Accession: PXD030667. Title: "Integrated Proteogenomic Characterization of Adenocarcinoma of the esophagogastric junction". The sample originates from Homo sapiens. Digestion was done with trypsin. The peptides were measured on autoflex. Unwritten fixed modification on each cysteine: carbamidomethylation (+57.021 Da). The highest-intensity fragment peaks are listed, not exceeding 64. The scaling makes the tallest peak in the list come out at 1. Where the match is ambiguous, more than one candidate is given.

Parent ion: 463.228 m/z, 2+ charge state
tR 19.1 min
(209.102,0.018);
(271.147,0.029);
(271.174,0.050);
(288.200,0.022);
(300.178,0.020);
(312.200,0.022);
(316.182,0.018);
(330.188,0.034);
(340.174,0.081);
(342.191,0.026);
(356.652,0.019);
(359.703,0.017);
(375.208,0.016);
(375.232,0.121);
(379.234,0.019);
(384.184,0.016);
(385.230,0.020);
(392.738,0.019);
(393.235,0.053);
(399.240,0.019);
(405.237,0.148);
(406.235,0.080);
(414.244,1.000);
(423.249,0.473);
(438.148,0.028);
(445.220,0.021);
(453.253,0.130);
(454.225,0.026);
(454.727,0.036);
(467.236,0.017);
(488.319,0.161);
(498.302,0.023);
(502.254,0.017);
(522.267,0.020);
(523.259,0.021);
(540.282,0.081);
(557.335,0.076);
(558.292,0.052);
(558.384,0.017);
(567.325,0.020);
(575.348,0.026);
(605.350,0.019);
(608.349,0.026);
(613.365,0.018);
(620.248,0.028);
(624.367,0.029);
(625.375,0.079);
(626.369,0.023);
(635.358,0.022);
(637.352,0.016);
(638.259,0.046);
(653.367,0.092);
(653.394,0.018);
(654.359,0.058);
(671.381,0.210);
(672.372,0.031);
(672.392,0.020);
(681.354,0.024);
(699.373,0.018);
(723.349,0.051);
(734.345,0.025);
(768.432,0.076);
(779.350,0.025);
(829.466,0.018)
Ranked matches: {"RNS[+79.9663]ISLR": "80%", "RNS[+79.9663]LSLR": "15%"}
These differ only by I and L, which have the same mass.
Observed mass: 924.441 Da
Labelled peaks, assuming the first: 271.15 = b2, 271.17 = y2-NH3, 288.20 = y2, 340.17 = b3-H3PO4, 375.23 = y3, 414.24 = parent-H3PO4 2+, 438.15 = b3, 453.25 = b4-H3PO4, 454.23 = parent-H2O 2+, 488.32 = y4, 540.28 = b5-H3PO4, 557.34 = y5-H3PO4, 620.25 = b5-H2O, 638.26 = b5, 653.37 = b6-H3PO4, 671.38 = y6-H3PO4